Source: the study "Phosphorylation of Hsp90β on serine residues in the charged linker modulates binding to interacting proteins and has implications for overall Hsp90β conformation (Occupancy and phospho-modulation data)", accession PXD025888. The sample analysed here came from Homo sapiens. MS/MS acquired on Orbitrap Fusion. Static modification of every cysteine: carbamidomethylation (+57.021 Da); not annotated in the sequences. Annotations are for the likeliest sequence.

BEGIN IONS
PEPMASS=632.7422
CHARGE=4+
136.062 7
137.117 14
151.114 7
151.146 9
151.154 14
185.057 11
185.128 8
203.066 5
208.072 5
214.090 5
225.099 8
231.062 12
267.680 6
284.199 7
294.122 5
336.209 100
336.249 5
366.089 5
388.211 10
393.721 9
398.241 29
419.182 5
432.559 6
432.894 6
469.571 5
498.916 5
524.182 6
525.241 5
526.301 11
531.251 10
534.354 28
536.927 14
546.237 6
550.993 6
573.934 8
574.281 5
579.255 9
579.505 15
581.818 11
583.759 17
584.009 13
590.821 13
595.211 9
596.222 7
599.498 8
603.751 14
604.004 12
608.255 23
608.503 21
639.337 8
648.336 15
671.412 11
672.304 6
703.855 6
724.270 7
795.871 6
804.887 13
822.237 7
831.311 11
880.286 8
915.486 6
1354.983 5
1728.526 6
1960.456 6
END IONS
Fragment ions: y1 +R[+10.0083] = 185.128, y2 +V = 284.199, y3 +N = 398.241, y4 +K[+8.0142] = 534.354, y4++ = 267.680, y5 +H = 671.412, y5++ = 336.209, y6++ +D = 393.721, y7 +E = 915.486, y8++ +K[+8.0142] = 526.301, y9++ +E = 590.821, y10++ +D = 648.336, y10+++ = 432.559, b2 +DD = 231.062, b7 = 822.237, y9-H2O++ = 581.818, y10-H2O++ = 639.337, y11-H2O++ = 703.855, y13-H3PO4++ = 804.887, b5-H3PO4 = 524.182, b6-H3PO4 = 595.211, b15-H3PO4++ = 880.286, a2 = 203.066, prec-H3PO4++++ = 608.255, int. SH = 225.099, y10+++ iso1 = 432.894, b6-H3PO4 iso1 = 596.222, prec-H3PO4++++ iso1 = 608.503
Suggested sequence: DDSHS[+79.9663]AEDS[+79.9663]EDEK[+8.0142]EDHK[+8.0142]NVR[+10.0083] 60%; else DDS[+79.9663]HSAEDS[+79.9663]EDEK[+8.0142]EDHK[+8.0142]NVR[+10.0083] 40%
Protein match: Nuclear ubiquitous casein and cyclin-dependent kinase substrate 1 (NUCKS1, Q9H1E3); Protein positions: 71-90; Observed mass: 2526.940 Da